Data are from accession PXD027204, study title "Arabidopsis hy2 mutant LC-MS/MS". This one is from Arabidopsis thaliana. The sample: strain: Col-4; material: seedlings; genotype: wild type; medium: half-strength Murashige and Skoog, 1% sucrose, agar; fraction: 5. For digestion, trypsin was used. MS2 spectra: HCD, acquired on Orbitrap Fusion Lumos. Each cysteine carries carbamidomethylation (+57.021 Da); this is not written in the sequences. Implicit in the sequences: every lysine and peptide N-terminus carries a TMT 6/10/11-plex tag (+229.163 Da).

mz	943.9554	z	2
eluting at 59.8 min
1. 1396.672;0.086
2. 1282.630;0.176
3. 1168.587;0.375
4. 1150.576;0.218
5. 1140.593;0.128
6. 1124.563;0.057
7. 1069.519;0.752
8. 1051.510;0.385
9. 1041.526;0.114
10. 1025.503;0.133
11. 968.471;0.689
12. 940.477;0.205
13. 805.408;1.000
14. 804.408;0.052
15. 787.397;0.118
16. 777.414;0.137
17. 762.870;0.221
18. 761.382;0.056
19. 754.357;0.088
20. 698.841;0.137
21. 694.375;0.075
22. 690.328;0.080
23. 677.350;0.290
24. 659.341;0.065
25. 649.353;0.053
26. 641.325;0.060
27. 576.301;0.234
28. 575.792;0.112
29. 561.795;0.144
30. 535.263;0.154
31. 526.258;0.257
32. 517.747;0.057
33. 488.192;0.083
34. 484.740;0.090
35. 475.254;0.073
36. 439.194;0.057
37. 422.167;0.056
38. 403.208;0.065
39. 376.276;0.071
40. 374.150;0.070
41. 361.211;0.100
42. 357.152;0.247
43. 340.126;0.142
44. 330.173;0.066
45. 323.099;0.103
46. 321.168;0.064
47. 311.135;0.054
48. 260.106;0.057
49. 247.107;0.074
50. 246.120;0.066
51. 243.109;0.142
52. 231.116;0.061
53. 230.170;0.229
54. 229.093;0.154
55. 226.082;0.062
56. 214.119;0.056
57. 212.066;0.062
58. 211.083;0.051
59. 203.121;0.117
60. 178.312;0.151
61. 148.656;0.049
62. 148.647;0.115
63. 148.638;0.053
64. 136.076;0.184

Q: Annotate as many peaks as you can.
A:
361.211 b1 +M
475.254 b3 +GG
576.301 b4 +T
677.350 b5 +T
805.408 b6 +Q
968.471 b7 +Y
1069.519 b8 +T
1168.587 b9 +V
1282.630 b10 +N
1396.672 b11 +N
214.119 y2-H2O
659.341 b5-H2O
787.397 b6-H2O
1051.510 b8-H2O
1150.576 b9-H2O
649.353 a5
777.414 a6
940.477 a7
1041.526 a8
1140.593 a9
203.121 internal-MV-CO
229.093 internal-NN
231.116 internal-MV
243.109 internal-NQ
260.106 internal-QM
357.152 internal-NNQ
374.150 internal-NQM
488.192 internal-NNQM
136.076 imm. Y
230.170 whole tag

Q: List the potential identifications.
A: {"MGGTTQYTVNNQMVN": "near certain"}

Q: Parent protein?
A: Ribulose bisphosphate carboxylase/oxygenase activase, chloroplastic (RCA, P10896), residues 237 to 251 (shared; other genes: 1).

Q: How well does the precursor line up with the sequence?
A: We calculate m/z 943.9505, so the error is +5.2 ppm.

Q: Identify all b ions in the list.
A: b1, b3, b4, b5, b6, b7, b8, b9, b10 and b11.